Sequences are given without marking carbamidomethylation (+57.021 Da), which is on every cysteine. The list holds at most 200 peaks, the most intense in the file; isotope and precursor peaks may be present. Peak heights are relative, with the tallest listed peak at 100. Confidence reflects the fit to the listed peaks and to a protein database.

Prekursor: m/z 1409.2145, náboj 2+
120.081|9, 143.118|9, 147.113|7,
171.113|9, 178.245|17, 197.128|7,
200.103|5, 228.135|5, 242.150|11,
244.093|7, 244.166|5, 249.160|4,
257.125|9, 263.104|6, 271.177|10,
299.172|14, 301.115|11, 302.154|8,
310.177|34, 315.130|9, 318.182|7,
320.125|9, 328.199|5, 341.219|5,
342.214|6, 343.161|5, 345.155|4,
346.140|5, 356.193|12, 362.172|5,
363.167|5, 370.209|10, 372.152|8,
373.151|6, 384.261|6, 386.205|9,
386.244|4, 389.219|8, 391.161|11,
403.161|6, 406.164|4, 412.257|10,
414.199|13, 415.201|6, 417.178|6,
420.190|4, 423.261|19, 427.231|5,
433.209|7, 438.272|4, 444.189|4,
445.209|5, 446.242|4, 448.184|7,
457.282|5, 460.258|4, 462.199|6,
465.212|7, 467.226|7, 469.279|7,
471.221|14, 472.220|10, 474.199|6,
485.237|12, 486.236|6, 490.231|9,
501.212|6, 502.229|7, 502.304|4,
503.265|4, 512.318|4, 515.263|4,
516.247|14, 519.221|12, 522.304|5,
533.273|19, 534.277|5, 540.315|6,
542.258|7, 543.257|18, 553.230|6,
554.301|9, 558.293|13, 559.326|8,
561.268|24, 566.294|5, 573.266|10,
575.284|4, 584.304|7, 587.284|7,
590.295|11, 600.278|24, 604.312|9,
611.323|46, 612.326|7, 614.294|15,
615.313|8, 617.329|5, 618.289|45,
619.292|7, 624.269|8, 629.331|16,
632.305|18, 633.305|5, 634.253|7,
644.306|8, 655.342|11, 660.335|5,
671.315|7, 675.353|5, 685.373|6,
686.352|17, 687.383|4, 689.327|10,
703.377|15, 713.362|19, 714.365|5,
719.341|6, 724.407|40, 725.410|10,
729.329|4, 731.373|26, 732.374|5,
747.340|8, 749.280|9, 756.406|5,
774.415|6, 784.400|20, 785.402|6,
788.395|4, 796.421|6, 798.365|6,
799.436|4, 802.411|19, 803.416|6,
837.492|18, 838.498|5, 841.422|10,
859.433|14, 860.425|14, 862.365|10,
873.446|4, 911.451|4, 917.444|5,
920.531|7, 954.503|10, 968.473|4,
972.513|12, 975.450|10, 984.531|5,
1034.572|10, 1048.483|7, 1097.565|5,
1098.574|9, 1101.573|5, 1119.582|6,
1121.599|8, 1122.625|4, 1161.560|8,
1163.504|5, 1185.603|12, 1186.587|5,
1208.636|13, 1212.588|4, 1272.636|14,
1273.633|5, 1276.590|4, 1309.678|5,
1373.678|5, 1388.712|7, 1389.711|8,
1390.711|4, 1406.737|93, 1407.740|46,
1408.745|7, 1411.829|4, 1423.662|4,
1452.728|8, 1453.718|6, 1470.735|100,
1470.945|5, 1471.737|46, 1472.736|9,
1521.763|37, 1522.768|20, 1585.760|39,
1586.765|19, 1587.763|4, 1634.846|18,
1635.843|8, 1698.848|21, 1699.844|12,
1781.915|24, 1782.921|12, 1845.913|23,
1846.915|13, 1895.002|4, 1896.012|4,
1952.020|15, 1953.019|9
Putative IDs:
#1 AVFDGAGIAGLFIDPTSSNM(+15.99)ILGMIYK, 99%
Monoisotopic mass: 2816.4129 Da
Error: +0.6 ppm
Matched intensity: 63%
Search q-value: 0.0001
Measured neutral mass: 2816.414 Da
Order taken from the database: A1-V2
Identified fragments: 147.11 y1 | 310.18 y2 | 423.26 y3 | 554.30 y4 | 611.32 y5 | 724.41 y6 | 837.49 y7 | 984.53 y8 | 1098.57 y9 | 1185.60 y10 | 1272.64 y11 | 1373.68 y12 | 1470.74 y13 | 1585.76 y14 | 1698.85 y15 | 1845.91 y16 | 171.11 b2 | 318.18 b3 | 433.21 b4 | 490.23 b5 | 561.27 b6 | 618.29 b7 | 731.37 b8 | 802.41 b9 | 859.43 b10 | 972.51 b11 | 1119.58 b12 | 920.53 y8-CH4SO | 1034.57 y9-CH4SO | 1121.60 y10-CH4SO | 1208.64 y11-CH4SO | 1309.68 y12-CH4SO | 1406.74 y13-CH4SO | 1452.73 y13-H2O | 1521.76 y14-CH4SO | 1634.85 y15-CH4SO | 1781.92 y16-CH4SO | 1895.00 y17-CH4SO | 1952.02 y18-CH4SO | 543.26 b6-H2O | 600.28 b7-H2O | 713.36 b8-H2O | 784.40 b9-H2O | 841.42 b10-H2O | 954.50 b11-H2O | 1101.57 b12-H2O | 143.12 a2 | 533.27 a6 | 590.30 a7 | 703.38 a8 | 774.42 a9 | 242.15 int(AGI) | 244.09 int(DGA) | 263.10 int(FD) | 299.17 int(GAGI) | 301.12 int(DGAG) | 302.15 int(LGM) | 320.13 int(FDG) | 362.17 int(VFD) | 389.22 int(AGLF) | 391.16 int(FDGA) | 462.20 int(SNM(+15.99)I) | 634.25 int(PTSSNM(+15.99)) | 120.08 imm. F | 534.28 a6 iso1 | 612.33 y5 iso1 | 619.29 b7 iso1 | 714.37 b8-H2O iso1 | 725.41 y6 iso1 | 732.37 b8 iso1 | 785.40 b9-H2O iso1 | 803.42 b9 iso1 | 838.50 y7 iso1 | 1273.63 y11 iso1 | 1407.74 y13-CH4SO iso1 | 1408.75 y13-CH4SO iso2 | 1471.74 y13 iso1 | 1472.74 y13 iso2 | 1522.77 y14-CH4SO iso1 | 1586.77 y14 iso1 | 1587.76 y14 iso2 | 1635.84 y15-CH4SO iso1 | 1699.84 y15 iso1 | 1782.92 y16-CH4SO iso1 | 1846.92 y16 iso1 | 1896.01 y17-CH4SO iso1 | 1953.02 y18-CH4SO iso1

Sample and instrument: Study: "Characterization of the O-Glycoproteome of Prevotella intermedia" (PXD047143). Taxonomy: Prevotella intermedia ATCC 25611 = DSM 20706. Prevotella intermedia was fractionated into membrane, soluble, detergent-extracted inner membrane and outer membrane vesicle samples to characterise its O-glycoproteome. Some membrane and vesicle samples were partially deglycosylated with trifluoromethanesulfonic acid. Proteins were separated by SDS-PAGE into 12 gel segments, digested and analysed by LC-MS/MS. For digestion, trypsin was used. Spectra were acquired on Orbitrap Fusion Lumos.